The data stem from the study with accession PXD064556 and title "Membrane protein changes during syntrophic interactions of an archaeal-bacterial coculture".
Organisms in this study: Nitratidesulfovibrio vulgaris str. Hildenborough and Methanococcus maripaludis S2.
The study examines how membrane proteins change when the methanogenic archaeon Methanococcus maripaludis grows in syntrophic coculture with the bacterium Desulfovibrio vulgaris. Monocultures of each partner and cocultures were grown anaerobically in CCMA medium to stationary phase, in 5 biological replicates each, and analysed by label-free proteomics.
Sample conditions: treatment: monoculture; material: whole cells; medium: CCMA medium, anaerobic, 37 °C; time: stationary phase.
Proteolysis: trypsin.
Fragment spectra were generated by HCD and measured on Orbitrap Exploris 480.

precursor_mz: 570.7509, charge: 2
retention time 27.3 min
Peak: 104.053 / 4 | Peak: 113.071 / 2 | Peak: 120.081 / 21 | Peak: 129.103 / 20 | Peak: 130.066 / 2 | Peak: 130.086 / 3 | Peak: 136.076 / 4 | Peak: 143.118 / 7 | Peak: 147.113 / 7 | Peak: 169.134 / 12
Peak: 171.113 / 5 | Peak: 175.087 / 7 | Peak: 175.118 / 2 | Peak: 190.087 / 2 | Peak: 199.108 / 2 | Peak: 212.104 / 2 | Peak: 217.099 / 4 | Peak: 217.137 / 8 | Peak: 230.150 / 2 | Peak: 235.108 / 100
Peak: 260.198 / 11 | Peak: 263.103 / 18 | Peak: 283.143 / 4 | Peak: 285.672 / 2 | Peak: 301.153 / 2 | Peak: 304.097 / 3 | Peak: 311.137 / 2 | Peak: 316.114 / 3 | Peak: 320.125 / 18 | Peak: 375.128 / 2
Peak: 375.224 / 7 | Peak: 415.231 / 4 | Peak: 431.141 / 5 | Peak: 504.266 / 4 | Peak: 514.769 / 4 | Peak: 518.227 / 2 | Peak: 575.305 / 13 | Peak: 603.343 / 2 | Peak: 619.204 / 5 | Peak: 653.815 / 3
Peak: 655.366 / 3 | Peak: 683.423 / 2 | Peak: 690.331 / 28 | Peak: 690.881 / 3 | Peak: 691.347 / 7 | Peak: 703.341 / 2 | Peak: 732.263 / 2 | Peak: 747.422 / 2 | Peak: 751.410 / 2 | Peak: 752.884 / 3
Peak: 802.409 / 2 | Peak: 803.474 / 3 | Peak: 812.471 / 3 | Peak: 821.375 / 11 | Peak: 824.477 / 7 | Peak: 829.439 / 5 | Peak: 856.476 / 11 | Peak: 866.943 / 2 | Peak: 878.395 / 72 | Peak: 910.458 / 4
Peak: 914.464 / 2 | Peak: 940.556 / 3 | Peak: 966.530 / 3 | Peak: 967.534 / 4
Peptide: DFGMDAEDLK - almost certain, 99%
Protein's organism: Methanococcus maripaludis | Measured neutral mass: 1139.487 Da
Ion assignments:
Peak: 104.053 / 4 <imm M> | Peak: 113.071 / 2 <?> | Peak: 120.081 / 21 <imm F> | Peak: 129.103 / 20 <y1-18> | Peak: 130.066 / 2 <?> | Peak: 130.086 / 3 <y1-17> | Peak: 136.076 / 4 <?> | Peak: 143.118 / 7 <?> | Peak: 147.113 / 7 <y1> | Peak: 169.134 / 12 <?>
Peak: 171.113 / 5 <?> | Peak: 175.087 / 7 <?> | Peak: 175.118 / 2 <?> | Peak: 190.087 / 2 <?> | Peak: 199.108 / 2 <?> | Peak: 212.104 / 2 <?> | Peak: 217.099 / 4 <?> | Peak: 217.137 / 8 <?> | Peak: 230.150 / 2 <?> | Peak: 235.108 / 100 <a2>
Peak: 260.198 / 11 <y2> | Peak: 263.103 / 18 <b2> | Peak: 283.143 / 4 <?> | Peak: 285.672 / 2 <?> | Peak: 301.153 / 2 <?> | Peak: 304.097 / 3 <internal GMD> | Peak: 311.137 / 2 <?> | Peak: 316.114 / 3 <internal DAE> | Peak: 320.125 / 18 <b3> | Peak: 375.128 / 2 <?>
Peak: 375.224 / 7 <y3> | Peak: 415.231 / 4 <?> | Peak: 431.141 / 5 <internal DAED> | Peak: 504.266 / 4 <y4> | Peak: 514.769 / 4 <?> | Peak: 518.227 / 2 <?> | Peak: 575.305 / 13 <y5> | Peak: 603.343 / 2 <?> | Peak: 619.204 / 5 <?> | Peak: 653.815 / 3 <?>
Peak: 655.366 / 3 <?> | Peak: 683.423 / 2 <?> | Peak: 690.331 / 28 <y6> | Peak: 690.881 / 3 <?> | Peak: 691.347 / 7 <?> | Peak: 703.341 / 2 <?> | Peak: 732.263 / 2 <?> | Peak: 747.422 / 2 <?> | Peak: 751.410 / 2 <?> | Peak: 752.884 / 3 <?>
Peak: 802.409 / 2 <?> | Peak: 803.474 / 3 <?> | Peak: 812.471 / 3 <?> | Peak: 821.375 / 11 <y7> | Peak: 824.477 / 7 <?> | Peak: 829.439 / 5 <?> | Peak: 856.476 / 11 <?> | Peak: 866.943 / 2 <?> | Peak: 878.395 / 72 <y8> | Peak: 910.458 / 4 <?>
Peak: 914.464 / 2 <?> | Peak: 940.556 / 3 <?> | Peak: 966.530 / 3 <?> | Peak: 967.534 / 4 <?>